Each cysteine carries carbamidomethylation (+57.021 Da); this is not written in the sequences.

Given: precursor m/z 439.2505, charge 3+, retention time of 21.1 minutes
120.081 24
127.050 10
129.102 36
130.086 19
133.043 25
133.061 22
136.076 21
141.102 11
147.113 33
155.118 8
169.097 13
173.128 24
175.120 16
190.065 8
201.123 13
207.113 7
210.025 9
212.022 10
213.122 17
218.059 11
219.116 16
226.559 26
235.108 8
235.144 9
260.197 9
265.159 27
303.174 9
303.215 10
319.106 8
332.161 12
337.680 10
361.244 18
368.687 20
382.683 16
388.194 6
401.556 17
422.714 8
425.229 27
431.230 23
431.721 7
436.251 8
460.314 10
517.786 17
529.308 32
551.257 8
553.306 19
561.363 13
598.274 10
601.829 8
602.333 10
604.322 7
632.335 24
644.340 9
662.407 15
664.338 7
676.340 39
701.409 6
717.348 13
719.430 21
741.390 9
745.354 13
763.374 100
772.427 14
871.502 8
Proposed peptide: IPAYVKDPEKR - 0.99
Modified residues: none | Formula: C60H98N16O17 | Monoisotopic mass: 1314.7296 Da | Precursor error: +0.1 ppm | Explained intensity: 21% | Cleavages seen: 9 of 10 | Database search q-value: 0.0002 | Organism: Fervidobacterium changbaicum | Residues the ladder does not order: P8-E9
Matched peaks: {"immonium Y": 136.076, "y1": 175.120, "y4 2+": 265.159, "y2": 303.215, "y10 3+": 401.556, "y7 2+": 436.251, "y8 2+": 517.786, "y4": 529.308, "y9 2+": 553.306, "y10 2+": 601.829, "y10 2+ 13C": 602.333, "y5": 644.340, "y6": 772.427, "y7": 871.502}
Apparently also in the isolation window: CGTTVTIK (2+), giving y1 147.113, b2 218.059, y2 260.197, b3 319.106, y3 361.244, y4 460.314, y5 561.363, y6 662.407, y7 719.430

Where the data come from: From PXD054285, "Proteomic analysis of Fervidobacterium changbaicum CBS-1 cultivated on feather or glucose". Origin (species): Fervidobacterium changbaicum. Conditions of this sample: strain: CBS-1; genome: CP026721. The digesting enzyme was trypsin. Measured on Orbitrap Exploris 480.